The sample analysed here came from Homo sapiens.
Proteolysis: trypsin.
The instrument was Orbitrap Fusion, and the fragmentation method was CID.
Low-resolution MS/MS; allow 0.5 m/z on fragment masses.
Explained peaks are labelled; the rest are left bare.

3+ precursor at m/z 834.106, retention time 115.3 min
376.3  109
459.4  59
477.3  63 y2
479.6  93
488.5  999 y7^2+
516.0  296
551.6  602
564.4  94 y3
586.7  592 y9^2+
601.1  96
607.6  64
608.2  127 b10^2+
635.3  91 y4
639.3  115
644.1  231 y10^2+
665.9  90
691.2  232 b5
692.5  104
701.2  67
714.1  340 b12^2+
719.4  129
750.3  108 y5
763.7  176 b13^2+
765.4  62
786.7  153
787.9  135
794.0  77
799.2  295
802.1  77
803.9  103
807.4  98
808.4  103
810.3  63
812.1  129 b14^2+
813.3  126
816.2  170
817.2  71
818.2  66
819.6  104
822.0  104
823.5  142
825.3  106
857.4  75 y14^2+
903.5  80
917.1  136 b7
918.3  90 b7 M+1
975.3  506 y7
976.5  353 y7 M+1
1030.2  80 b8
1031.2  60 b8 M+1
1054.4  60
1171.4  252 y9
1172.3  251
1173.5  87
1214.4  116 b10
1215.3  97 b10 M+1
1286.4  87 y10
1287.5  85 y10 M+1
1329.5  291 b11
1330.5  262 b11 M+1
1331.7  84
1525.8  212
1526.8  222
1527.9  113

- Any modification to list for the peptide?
  Yes. To report: a TMT 6/10/11-plex tag on the N-terminus, oxidation on M1 and a TMT 6/10/11-plex tag on K20.

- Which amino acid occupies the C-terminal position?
  Lysine (K)

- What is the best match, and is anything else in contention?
  (+229.16)-M(+15.99)GGEAPELALDPVPQDASTK(+229.16) - 0.99

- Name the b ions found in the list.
  b5, b7, b8, b10, b11, b12, b13 and b14.

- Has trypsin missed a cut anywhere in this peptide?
  Count: 0.